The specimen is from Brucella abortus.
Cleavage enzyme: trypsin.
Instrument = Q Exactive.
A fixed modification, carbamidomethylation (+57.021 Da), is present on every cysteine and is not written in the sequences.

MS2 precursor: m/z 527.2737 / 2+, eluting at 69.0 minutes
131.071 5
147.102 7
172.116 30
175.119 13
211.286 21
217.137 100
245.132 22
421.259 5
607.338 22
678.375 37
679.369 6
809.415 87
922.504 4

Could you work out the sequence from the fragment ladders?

The precursor at m/z 527.2737 with charge 2+ has a neutral mass of 1052.533 Da.

y ions read from the C-terminal end; the starting point is water plus a proton (19.018):
y1 175.119: +156.101 = R
y3 421.259: +246.140 = a gap that may be F + V (this step gives no order)
y4 607.338: +186.079 = W
y5 678.375: +71.037 = A
y6 809.415: +131.040 = M
y7 922.504: +113.089 = L/I
Taking the last y ion from MH+ leaves 131.04 = M

Result: MLMAW<gap 246.140>R, incomplete where a mass is shown. Mass does not tell L from I, so L stands for either.

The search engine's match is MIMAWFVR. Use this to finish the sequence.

FV weighs 246.137, for the gap of 246.140.
Total: 1052.530 Da calculated, 1052.533 Da from the precursor.

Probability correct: 99%
Fragment matches:
217.14: a2
809.42: y6
678.38: y5
607.34: y4
245.13: b2
175.12: y1
421.26: y3
922.50: y7